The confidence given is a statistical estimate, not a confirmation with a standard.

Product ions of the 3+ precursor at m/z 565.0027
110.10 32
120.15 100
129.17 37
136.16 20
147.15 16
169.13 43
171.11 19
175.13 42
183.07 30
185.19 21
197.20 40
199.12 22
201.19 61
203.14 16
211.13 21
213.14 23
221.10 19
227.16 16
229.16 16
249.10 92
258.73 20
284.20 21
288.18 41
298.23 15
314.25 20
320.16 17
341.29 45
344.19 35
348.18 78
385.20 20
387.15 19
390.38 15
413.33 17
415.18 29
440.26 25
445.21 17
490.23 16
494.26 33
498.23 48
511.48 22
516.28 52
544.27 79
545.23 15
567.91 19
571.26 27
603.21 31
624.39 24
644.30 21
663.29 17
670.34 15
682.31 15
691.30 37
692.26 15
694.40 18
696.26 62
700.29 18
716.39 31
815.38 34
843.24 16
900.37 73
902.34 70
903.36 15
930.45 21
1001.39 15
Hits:
  RLDIPVAGGAVKPLMR (0.95)
Modifications: none; Monoisotopic mass: 1691.9869 Da; Error: -0.4 ppm; Bond coverage: 6 of 15; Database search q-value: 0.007; Precursor neutral mass: 1691.986 Da
Peak annotations:
a1: 129.17
y1: 175.13
y4²⁺: 258.73
y2-H2O: 288.18
b5²⁺: 298.23
b3: 385.20
b9²⁺: 440.26
b4 or y4-H2O: 498.23
y4: 516.28
y5: 644.30
b6 or b14²⁺: 694.40

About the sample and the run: The sample material stems from Salmonella phage SPN3US. Sample conditions: material: cells; medium: M9CA medium with glucose. The enzyme used for digestion was trypsin. What were the spectra measured on? Orbitrap Fusion Lumos. Fragment masses are of low resolution, good to about 0.5 m/z.